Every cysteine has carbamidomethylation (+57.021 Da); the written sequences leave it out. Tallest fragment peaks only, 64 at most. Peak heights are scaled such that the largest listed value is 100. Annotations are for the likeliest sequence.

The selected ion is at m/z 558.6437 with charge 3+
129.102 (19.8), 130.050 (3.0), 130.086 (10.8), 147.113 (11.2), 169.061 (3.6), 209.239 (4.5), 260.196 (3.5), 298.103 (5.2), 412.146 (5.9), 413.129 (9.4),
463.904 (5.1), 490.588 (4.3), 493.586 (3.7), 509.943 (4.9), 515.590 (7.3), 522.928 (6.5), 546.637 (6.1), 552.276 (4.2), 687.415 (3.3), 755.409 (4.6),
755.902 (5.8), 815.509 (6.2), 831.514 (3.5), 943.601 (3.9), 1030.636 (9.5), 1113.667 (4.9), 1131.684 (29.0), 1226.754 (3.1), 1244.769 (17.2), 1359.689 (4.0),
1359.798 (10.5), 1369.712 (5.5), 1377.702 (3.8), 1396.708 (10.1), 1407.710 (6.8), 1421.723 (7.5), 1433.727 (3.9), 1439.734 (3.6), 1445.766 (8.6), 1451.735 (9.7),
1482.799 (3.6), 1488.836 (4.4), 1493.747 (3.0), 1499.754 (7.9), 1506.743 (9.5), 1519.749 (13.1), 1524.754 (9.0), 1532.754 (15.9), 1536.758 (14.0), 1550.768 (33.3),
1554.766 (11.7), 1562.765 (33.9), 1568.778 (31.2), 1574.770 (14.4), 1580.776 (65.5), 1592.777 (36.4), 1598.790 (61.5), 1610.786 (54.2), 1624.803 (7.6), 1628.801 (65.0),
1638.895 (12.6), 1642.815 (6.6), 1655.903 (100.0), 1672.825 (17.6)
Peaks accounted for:
147.113 y1 +K
260.196 y2 +L
687.415 y6
815.509 y7 +K
943.601 y8 +K
1030.636 y9 +S
1131.684 y10 +T
1244.769 y11 +I
1359.798 y12 +D
1488.836 y13 +E
129.102 y1-H2O
130.086 y1-NH3
1113.667 y10-H2O
1226.754 y11-H2O
169.061 b2-NH3
298.103 b3-NH3
412.146 b4-H2O
413.129 b4-NH3
1396.708 b13-H2O
755.409 b14-H2O++
755.902 b14-NH3++
ID: QGEDITSKKDRGVLK
Est. probability: 0.99
Modified residues: none | Error: -0.9 ppm | Intensity explained: 20% | Backbone bonds with an ion: 10 of 14 | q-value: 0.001 | From protein: Peptidyl-prolyl cis-trans isomerase FKBP5 (FKBP5, Q13451) | Protein positions: 21-35 | Organism: Homo sapiens | Cleavage: one end was not made by the enzyme | Order taken from the database: Q1-G2, D10-V13

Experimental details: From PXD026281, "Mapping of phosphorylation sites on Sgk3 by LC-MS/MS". Taxonomy: Homo sapiens. The study maps phosphorylation sites on recombinant human Sgk3 kinase purified from two expression hosts, insect Sf9 cells and human HEK 293T cells, to check stimulation loop, turn motif and hydrophobic motif phosphorylation. Each purified protein was digested with GluC and analysed by LC-MS/MS. The sample: strain: HEK 293T cells (expression host); material: purified recombinant Sgk3 protein; extract: GluC digest. Digestion enzyme: Glu-C. Data acquired on Q Exactive. Multiply charged fragments may be listed at their singly charged m/z, since the data were charge-deconvoluted.